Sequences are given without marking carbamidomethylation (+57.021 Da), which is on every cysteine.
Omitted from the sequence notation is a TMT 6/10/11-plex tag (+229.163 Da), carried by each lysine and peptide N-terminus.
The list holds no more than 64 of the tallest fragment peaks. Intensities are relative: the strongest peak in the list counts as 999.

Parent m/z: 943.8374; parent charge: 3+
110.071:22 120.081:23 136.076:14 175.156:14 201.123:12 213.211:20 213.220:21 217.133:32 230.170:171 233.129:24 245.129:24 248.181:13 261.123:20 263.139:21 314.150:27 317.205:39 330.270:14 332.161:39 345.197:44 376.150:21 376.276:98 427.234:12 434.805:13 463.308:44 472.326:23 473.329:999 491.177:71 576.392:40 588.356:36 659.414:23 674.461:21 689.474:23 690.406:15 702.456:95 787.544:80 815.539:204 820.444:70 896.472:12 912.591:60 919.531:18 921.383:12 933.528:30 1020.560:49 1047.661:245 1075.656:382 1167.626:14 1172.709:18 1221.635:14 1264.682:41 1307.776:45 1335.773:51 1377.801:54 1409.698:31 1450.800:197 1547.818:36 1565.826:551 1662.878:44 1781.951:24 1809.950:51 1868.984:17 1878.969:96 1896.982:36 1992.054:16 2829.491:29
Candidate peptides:
#1 DKLPYPYDDPFSLMTDPK: 0.99
Modifications: only the fixed ones; Elemental formula: C123[13C]12H204N23[15N]3O37S; Theoretical neutral mass: 2828.4915 Da; Precursor error: -0.4 ppm; Matched intensity: 90%; Cleavages seen: 16 of 17; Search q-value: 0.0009; Organism: Homo sapiens
Marked peaks:
| m/z | ion |
|---|---|
| 120.081 | F immonium |
| 136.076 | Y immonium |
| 201.123 | int SL |
| 217.133 | int PF-CO |
| 230.170 | cleaved tag |
| 233.129 | int PY-CO |
| 245.129 | int PF |
| 261.123 | int PY |
| 314.150 | int PFS-H2O |
| 317.205 | a1 |
| 332.161 | int PFS |
| 345.197 | b1 |
| 376.150 | int PYD |
| 376.276 | y1 |
| 473.329 | y2 |
| 491.177 | int PYDD |
| 588.356 | y3 |
| 674.461 | a2 |
| 702.456 | b2 |
| 787.544 | a3 |
| 815.539 | b3 |
| 820.444 | y5 |
| 896.472 | b11-H2O 2+ |
| 912.591 | b4 |
| 933.528 | y6 |
| 1020.560 | y7 |
| 1047.661 | a5 |
| 1075.656 | b5 |
| 1167.626 | y8 |
| 1172.709 | b6 |
| 1264.682 | y9 |
| 1307.776 | a7 |
| 1335.773 | b7 |
| 1450.800 | b8 |
| 1547.818 | b9-H2O |
| 1565.826 | b9 |
| 1662.878 | b10 |
| 1781.951 | a11 |
| 1809.950 | b11 |
| 1868.984 | a12 |
| 1878.969 | b12-H2O |
| 1896.982 | b12 |
| 1992.054 | b13-H2O |
| 2829.491 | precursor |

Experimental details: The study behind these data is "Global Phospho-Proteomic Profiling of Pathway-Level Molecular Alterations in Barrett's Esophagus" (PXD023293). This sample is of Homo sapiens origin. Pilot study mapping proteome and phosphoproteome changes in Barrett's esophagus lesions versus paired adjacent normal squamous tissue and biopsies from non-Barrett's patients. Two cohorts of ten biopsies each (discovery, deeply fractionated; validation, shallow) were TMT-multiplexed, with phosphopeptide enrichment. The sample: material: esophageal biopsy; multiplexed: Barrett's esophagus, paired adjacent normal and non-Barrett's control biopsies. Enzymatic digestion was performed using trypsin. Run on Q Exactive HF-X. Fragments with a clear isotope pattern were recalculated as singly charged ions.